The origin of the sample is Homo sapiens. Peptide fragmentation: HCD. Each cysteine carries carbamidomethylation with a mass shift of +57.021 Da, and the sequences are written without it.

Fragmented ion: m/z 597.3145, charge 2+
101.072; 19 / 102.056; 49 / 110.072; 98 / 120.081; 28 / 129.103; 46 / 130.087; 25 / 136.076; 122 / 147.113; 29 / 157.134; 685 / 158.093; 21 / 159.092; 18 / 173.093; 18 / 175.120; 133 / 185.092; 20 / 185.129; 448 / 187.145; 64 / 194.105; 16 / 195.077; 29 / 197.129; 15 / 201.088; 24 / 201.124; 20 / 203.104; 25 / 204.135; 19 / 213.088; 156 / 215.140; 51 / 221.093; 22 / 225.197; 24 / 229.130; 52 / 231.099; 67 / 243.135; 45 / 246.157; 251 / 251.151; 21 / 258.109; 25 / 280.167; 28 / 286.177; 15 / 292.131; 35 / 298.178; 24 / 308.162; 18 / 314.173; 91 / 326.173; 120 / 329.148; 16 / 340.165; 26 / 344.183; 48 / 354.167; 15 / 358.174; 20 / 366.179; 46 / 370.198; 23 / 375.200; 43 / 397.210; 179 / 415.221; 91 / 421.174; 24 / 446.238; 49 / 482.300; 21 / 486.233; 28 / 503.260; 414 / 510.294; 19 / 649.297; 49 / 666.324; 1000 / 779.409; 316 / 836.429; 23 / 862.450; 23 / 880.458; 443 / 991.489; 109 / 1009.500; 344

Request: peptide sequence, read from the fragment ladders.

With a charge of 2+, the precursor at m/z 597.3145 amounts to 1192.614 Da as a neutral molecule.

For the y series, read from the C-terminus and start from water plus a proton (19.018):
y1 175.120: +156.102 = R
y2 246.157: +71.037 = A
y3 375.200: +129.043 = E
y4 446.238: +71.038 = A
y5 503.260: +57.022 = G
y6 666.324: +163.064 = Y
y7 779.409: +113.085 = L/I
y8 880.458: +101.049 = T
y9 1009.500: +129.042 = tentatively E
From: last y ion; to: whole peptide (MH+); difference: 184.12 = a gap that fits A + L/I (order open)

For the b series, read from the N-terminus and start from a proton (1.007):
b2 185.129: +184.122 = a gap that fits A + L/I (order open)
b3 314.173: +129.044 = tentatively E
b4 415.221: +101.048 = T

These steps get as far as [184.122][129.044]TLYGAEAR, leaving the gaps open. Read L as L or I.

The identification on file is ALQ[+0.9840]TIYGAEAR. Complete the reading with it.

AL accounts for the 184.122 gap (calc. 184.121).
Q[+0.9840] accounts for the 129.044 gap (calc. 129.043).
Total: 1192.609 Da calculated, 1192.614 Da from the precursor.

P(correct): 99%
Peaks accounted for: 175.120 -> y1 | 246.157 -> y2 | 375.200 -> y3 | 446.238 -> y4 | 503.260 -> y5 | 666.324 -> y6 | 779.409 -> y7 | 880.458 -> y8 | 1009.500 -> y9 | 185.129 -> b2 | 314.173 -> b3 | 415.221 -> b4 | 158.093 -> y1-17 | 229.130 -> y2-17 | 358.174 -> y3-17 | 486.233 -> y5-17 | 649.297 -> y6-17 | 862.450 -> y8-18 | 991.489 -> y9-18 | 397.210 -> b4-18 | 510.294 -> b5-18 | 157.134 -> a2 | 286.177 -> a3 | 173.093 -> internal AE-28 | 187.145 -> internal TI-28 | 197.129 -> internal TI-18 | 201.088 -> internal AE | 203.104 -> internal Q[+0.9840]T-28 | 213.088 -> internal Q[+0.9840]T-18 | 215.140 -> internal TI | 221.093 -> internal YG | 231.099 -> internal Q[+0.9840]T | 243.135 -> internal LQ[+0.9840] | 258.109 -> internal GAE | 292.131 -> internal YGA | 326.173 -> internal LQ[+0.9840]T-18 | 329.148 -> internal GAEA | 344.183 -> internal LQ[+0.9840]T | 421.174 -> internal YGAE | 102.056 -> E immonium | 136.076 -> Y immonium